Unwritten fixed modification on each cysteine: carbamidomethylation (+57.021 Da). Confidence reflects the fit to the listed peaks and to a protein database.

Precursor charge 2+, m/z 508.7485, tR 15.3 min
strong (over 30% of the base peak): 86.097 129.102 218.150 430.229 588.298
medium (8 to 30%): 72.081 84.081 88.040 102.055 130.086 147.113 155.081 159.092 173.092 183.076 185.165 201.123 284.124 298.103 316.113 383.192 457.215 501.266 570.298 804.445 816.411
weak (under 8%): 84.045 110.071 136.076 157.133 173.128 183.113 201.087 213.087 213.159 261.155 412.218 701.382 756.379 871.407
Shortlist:
1. EADISAPDAK - 0.99
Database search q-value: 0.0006
Protein match: Acetate kinase (ackA, O52594)
Location: 365-374
Species: Acetivibrio thermocellus
Explained peaks: 84.045 = immonium E-H2O; 84.081 = immonium K-NH3; 86.097 = immonium L/I; 88.040 = immonium D; 102.055 = a1; 129.102 = y1-H2O; 130.086 = y1-NH3; 147.113 = y1; 173.092 = a2; 183.076 = b2-H2O; 201.087 = b2; 201.123 = y2-NH3; 213.087 = int. PD; 218.150 = y2; 284.124 = int. APD; 298.103 = b3-H2O; 316.113 = b3; 412.218 = y4-H2O; 430.229 = y4; 501.266 = y5; 588.298 = y6; 701.382 = y7; 816.411 = y8

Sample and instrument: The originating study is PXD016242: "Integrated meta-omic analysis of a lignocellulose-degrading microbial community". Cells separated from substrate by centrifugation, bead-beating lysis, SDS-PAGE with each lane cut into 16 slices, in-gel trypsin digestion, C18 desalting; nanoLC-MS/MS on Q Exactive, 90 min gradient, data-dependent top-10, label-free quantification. Digestion of the proteins employed trypsin. Spectra were acquired by HCD fragmentation; the instrument was Q Exactive.